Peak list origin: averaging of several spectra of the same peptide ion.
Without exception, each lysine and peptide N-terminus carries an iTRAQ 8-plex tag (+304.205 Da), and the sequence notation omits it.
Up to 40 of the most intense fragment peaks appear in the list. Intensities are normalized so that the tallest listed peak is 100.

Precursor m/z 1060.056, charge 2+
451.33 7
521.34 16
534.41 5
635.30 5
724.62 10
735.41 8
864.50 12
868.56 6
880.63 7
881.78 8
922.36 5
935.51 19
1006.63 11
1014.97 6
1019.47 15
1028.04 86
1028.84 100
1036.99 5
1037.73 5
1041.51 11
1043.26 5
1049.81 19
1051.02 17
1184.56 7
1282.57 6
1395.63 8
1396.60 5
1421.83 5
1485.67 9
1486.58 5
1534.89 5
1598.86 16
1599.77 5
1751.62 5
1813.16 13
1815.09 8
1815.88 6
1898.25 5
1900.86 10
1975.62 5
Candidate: TDITEAAM(+15.99)ELGSEK [99%]
Modifications: oxidation on M8 | Chemical formula: C75[13C]14H151N21[15N]2O33S | Calculated mass: 2118.0976 Da | Intensity explained: 28% | From protein: Nucleoid-associated protein At2g24020, chloroplastic (STIC2, O82230) | Location: 127-140 | Stretches of unproven order: T1-D2, M8-E9, G11-E13
Matched peaks: 451.33 (y(1)) | 521.34 (b(2)) | 724.62 (y(4)) | 735.41 (b(4)) | 864.50 (b(5)) | 935.51 (b(6)) | 1006.63 (b(7)) | 1184.56 (y(8)) | 1282.57 (b(9)) | 1395.63 (b(10)) | 1396.60 (b(10) iso1) | 1485.67 (y(11)) | 1486.58 (y(11) iso1) | 1598.86 (y(12)) | 1599.77 (y(12) iso1)

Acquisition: Sample from Arabidopsis thaliana. The fragmentation method was CID. Fragment tolerance: 0.5 m/z.